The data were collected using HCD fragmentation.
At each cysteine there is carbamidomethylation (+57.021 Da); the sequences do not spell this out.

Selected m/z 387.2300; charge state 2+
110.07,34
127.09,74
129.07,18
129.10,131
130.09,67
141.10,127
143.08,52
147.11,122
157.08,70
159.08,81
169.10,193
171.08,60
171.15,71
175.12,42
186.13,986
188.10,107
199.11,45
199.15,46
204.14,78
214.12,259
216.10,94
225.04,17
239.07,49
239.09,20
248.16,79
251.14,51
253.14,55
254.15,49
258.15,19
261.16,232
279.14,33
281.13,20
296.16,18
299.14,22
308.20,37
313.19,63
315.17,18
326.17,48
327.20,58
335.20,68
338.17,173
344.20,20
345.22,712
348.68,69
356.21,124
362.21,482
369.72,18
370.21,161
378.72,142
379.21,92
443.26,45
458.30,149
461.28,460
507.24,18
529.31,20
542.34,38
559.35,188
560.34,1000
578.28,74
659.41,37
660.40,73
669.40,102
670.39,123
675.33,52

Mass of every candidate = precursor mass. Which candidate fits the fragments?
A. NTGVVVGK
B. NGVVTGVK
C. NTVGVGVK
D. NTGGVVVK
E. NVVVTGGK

E, peptide NVVVTGGK. How many b and y ions does each candidate match? 4 for A, 3 for B, 4 for C, 3 for D and 9 for E.

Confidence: 90%
Ions assigned:
129.10: y1-18
130.09: y1-17
147.11: y1
159.08: internal TG
171.15: internal VV-28
186.13: a2
199.15: internal VV
204.14: y2
214.12: b2
216.10: internal TGG
258.15: internal VTG
261.16: y3
296.16: b3-17
313.19: b3
315.17: internal VTGG
344.20: y4-18
362.21: y4
378.72: prec-17^2
443.26: y5-18
461.28: y5
542.34: y6-18
560.34: y6
659.41: y7